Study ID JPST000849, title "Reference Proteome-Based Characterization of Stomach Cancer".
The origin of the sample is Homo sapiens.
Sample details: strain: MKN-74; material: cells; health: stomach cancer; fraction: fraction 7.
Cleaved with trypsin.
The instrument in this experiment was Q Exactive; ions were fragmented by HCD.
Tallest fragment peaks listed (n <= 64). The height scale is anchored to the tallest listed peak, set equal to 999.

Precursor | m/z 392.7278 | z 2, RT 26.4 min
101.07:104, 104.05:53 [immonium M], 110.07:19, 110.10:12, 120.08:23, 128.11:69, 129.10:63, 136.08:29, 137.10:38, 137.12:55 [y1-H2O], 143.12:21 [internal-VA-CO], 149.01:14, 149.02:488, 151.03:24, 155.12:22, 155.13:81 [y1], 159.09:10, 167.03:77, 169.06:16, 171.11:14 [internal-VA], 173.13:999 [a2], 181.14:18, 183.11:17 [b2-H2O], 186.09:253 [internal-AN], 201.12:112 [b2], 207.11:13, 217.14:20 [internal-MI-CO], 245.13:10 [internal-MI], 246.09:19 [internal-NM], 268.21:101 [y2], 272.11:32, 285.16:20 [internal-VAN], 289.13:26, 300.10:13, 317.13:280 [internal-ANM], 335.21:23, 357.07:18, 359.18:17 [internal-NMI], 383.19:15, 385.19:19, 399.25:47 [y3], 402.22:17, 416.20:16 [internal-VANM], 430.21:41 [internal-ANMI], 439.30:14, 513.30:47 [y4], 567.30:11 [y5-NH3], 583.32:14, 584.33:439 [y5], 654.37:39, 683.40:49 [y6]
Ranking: {"TVANMIK(+8.01)": "confident"}
Chemical formula: C27[13C]6H61N7[15N]2O10S
Bond coverage: 6 of 6
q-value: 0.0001
Measured neutral mass: 783.441 Da
Stretches of unproven order: none